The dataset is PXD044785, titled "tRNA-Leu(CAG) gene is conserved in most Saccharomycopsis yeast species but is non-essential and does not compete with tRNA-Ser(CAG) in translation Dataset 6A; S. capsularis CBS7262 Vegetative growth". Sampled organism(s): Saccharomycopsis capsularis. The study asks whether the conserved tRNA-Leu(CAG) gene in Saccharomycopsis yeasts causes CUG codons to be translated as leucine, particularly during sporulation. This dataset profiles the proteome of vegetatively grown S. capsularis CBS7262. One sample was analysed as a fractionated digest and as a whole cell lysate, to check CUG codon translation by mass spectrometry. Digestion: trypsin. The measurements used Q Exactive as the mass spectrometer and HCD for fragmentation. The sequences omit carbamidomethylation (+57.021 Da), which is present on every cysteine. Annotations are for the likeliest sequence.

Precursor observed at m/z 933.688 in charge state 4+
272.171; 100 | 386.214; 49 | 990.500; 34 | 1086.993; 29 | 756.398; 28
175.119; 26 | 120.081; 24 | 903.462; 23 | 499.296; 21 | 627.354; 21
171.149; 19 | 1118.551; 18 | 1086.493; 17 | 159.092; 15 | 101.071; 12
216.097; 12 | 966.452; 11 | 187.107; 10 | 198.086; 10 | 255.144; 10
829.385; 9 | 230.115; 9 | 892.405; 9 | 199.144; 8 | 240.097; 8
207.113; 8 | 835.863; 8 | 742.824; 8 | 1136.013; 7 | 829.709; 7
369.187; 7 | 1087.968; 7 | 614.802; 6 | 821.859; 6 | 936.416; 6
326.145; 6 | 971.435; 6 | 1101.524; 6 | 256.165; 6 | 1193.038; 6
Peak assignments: 175.119 -> y1 | 272.171 -> y2 | 386.214 -> y3 | 499.296 -> y4 | 627.354 -> y5 | 756.398 -> y6 | 903.462 -> y7 | 990.500 -> y8 | 1118.551 -> y9 | 199.144 -> b2 | 256.165 -> b3 | 829.385 -> b7 | 966.452 -> b8 | 742.824 -> b13^2 | 835.863 -> b14^2 | 892.405 -> b15^2 | 1086.493 -> b19^2 | 1136.013 -> b20^2 | 1193.038 -> b21^2 | 255.144 -> y2-17 | 369.187 -> y3-17 | 1101.524 -> y9-17 | 614.802 -> y10-18^2 | 171.149 -> a2 | 187.107 -> int. SV | 198.086 -> int. NT-18 | 216.097 -> int. NT | 101.071 -> imm Q | 120.081 -> imm F | 159.092 -> imm W | 1086.993 -> b19^2 iso1
Candidates, best first:
- VVGWYHSHPGFGCWLSSVDVNTQQSFEQLNPR | 99%
Mods: only the fixed ones | Theoretical neutral mass: 3730.7375 Da | Share of listed intensity explained: 90% | Bond coverage: 19 of 31 | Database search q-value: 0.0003 | Observed mass: 3730.723 Da | Order not shown by the fragments: W4-S7, P9-C13, S16-D19, T22-Q23